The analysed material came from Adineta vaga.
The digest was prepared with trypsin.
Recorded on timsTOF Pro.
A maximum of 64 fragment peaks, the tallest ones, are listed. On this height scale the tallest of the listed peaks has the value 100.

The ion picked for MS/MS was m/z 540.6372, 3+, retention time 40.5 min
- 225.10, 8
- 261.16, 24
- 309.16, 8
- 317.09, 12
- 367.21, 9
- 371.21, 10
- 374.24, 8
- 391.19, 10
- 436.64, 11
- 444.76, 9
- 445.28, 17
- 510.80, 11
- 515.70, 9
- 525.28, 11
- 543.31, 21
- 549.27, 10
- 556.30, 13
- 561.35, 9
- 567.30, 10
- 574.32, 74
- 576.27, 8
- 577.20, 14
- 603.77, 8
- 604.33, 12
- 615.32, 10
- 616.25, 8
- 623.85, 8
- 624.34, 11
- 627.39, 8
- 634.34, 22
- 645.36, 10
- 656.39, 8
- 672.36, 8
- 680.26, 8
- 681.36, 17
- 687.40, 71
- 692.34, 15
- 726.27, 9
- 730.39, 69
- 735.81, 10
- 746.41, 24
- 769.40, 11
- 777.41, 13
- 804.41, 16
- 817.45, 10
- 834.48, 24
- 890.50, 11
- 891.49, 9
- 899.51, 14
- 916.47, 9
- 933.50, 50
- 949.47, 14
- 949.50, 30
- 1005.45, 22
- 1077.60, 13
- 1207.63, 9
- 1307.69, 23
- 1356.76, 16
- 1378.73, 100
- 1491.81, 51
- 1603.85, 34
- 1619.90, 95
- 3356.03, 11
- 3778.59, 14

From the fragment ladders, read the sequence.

Precursor (3+) at m/z 540.6372: neutral mass 1618.890 Da.

y fragments, read from the C-terminus, starting with one water and one proton (19.018):
y2 261.16: +242.14 = perhaps E + L/I, or K + N (order unknown)
y3 374.24: +113.08 = L/I
y4 445.28: +71.04 = A
y5 574.32: +129.04 = E
y6 687.40: +113.08 = L/I
y7 834.48: +147.08 = F
y8 949.50: +115.02 = D
y9 1077.60: +128.10 = K
y11 1307.69: +230.09 = perhaps E + T, or M + V (order unknown)
y12 1378.73: +71.04 = A
y13 1491.81: +113.08 = L/I
From the final y ion to the full peptide (MH+): 128.09 = K

We read the b series from the N-terminus, starting from a proton (1.007):
b? 543.31: +542.30 = a gap (residues unknown)
b? 933.50: +390.19 = a gap (residues unknown)

Combined: KLA(230.09 Da)KDFLEAL(242.14 Da). These steps give only the mass of each gap. Mass does not tell L from I, so L stands for either.

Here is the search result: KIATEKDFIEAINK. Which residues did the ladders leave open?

230.09 Da is TE, whose residues add up to 230.090.
242.14 Da is NK, whose residues add up to 242.138.
Total: 1618.893 Da calculated, 1618.890 Da from the precursor.

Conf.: 99%
Fragment ions: y12 = 1378.73; prec = 1619.90; y5 = 574.32; y6 = 687.40; y13 = 1491.81; b8 = 933.50; y8 = 949.50; y13^2 = 746.41; y2 = 261.16; y7 = 834.48; y11 = 1307.69; b5 = 543.31; y12-17^2 = 681.36; y4 = 445.28; y9 = 1077.60; y5-18 = 556.30; b7-17 = 769.40; y7-17 = 817.45; b11-17^2 = 615.32; b8-17 = 916.47; y3 = 374.24